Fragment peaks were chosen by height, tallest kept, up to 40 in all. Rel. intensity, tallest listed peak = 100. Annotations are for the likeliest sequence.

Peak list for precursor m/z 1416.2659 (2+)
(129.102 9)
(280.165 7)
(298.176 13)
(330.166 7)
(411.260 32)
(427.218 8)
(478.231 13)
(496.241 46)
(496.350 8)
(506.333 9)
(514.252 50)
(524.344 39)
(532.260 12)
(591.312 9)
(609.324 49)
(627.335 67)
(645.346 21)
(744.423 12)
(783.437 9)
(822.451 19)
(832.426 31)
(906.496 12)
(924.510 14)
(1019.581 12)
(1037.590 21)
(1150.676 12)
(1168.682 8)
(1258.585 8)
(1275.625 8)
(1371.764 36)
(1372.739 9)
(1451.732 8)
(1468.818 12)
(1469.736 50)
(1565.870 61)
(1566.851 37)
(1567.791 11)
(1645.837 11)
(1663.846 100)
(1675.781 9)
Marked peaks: none made
Plausible peptides: not identified

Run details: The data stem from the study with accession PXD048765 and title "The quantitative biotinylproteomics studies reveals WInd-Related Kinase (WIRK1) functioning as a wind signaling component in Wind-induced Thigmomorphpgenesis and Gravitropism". The sample under study is from Arabidopsis thaliana. Experimental condition: material: aerial parts; treatment: wind 4 m/s for 5 min; genotype: MKK2-TurboID transgenic. Spectrometer: Orbitrap Fusion Lumos.